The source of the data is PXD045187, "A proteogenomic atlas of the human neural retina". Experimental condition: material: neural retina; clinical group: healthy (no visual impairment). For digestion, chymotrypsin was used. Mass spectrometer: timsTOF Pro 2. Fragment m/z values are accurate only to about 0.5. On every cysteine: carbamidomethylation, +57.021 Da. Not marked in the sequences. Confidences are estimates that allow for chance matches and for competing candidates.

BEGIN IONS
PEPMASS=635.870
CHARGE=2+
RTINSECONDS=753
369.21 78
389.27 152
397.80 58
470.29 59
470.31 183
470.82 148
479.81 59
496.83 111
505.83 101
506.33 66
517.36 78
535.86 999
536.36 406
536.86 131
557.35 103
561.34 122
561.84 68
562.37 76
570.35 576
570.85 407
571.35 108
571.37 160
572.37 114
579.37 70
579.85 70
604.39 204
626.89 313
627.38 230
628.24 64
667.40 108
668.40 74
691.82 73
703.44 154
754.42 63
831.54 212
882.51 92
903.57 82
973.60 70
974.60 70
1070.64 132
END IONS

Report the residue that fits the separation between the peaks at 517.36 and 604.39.
The spacing comes out at 87.03. That corresponds to serine (S), residue mass 87.03.

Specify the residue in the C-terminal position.
Leucine or isoleucine [L/I].

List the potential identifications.
(+42.01)-SAPAAKVSKKEL 0.99

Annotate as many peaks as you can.
389.27 (y3), 517.36 (y4), 604.39 (y5), 703.44 (y6), 831.54 (y7), 973.60 (y9), 1070.64 (y10), 535.86 (y10²⁺), 369.21 (b4), 667.40 (b7), 754.42 (b8), 882.51 (b9), 505.83 (b10²⁺), 570.35 (b11²⁺), 626.89 (p-H2O²⁺)

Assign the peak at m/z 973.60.
The signal at m/z 973.60 corresponds to y9, namely the last 9 residues (AAKVSKKEL), charge 1+.